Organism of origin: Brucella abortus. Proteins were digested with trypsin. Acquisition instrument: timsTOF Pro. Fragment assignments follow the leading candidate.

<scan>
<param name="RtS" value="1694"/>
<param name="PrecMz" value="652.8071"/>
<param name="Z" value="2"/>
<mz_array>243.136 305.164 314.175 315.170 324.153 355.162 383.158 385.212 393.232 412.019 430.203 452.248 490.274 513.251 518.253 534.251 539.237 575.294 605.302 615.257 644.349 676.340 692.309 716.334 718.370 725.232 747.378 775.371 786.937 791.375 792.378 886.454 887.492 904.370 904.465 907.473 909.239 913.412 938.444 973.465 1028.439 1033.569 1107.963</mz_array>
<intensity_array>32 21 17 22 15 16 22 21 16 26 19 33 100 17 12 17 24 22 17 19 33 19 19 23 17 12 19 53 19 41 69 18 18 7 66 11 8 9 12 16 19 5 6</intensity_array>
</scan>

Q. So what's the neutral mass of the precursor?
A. It comes to 1303.600 Da, via (m/z − 1.00728) × 2.

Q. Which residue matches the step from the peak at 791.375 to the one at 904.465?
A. The distance between the peaks is 113.090, which fits the residue mass of leucine or isoleucine (L/I), 113.084.

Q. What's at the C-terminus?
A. That is arginine (R).

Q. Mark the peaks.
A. {"393.232": "y3 +AFR", "490.274": "y4 +P", "605.302": "y5 +D", "676.340": "y6 +A", "791.375": "y7 +D", "904.465": "y8 +L", "305.164": "y2-NH3", "886.454": "y8-H2O", "383.158": "b4-H2O", "355.162": "ADPA internal", "385.212": "AAEL internal"}

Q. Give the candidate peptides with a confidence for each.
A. EAAELDADPAFR, probability 0.99